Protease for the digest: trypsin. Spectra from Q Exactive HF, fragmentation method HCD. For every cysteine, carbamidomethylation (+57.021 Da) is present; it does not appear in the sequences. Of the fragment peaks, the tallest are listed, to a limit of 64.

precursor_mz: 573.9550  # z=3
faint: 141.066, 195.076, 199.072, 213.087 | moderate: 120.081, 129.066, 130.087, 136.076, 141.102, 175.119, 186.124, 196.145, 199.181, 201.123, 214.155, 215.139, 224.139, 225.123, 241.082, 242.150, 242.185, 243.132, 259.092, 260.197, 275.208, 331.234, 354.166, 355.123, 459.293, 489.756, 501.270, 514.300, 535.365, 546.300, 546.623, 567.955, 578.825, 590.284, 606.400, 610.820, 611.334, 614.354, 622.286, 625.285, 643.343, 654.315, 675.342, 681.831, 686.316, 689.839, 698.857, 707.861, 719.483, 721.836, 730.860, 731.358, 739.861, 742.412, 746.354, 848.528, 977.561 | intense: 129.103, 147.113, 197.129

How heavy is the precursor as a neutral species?
1718.843 Da; that is (m/z − 1.00728) times 3.

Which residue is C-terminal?
Lysine, symbol K.

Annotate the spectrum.
y1 +K = 147.113 | y2 +L = 260.197 | y3 +A = 331.234 | y4 +Q = 459.293 | y8++ = 489.756 | y9++ +L = 546.300 | y10++ +E = 610.820 | y11++ +E = 675.342 | y12++ +E = 739.861 | b2 +QL = 242.150 | y1-H2O = 129.103 | y1-NH3 = 130.087 | y2-H2O = 242.185 | y9-CH4SO++ = 514.300 | y11-CH4SO++ = 643.343 | y12-CH4SO++ = 707.861 | y12-H2O++ = 730.860 | b2-H2O = 224.139 | b2-NH3 = 225.123 | b3-NH3 = 354.166 | b10-H2O++ = 622.286 | b11-H2O++ = 686.316 | b12-H2O++ = 721.836 | a2 = 214.155 | precursor-H2O+++ = 567.955 | y12-H2O++ isotope = 731.358

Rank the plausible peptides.
QLEEELRTM[Oxidation]DQALK
Chance of being right: 0.99

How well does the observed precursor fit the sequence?
The error is -4.5 ppm relative to the theoretical m/z of 573.9576.

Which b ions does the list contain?
b2.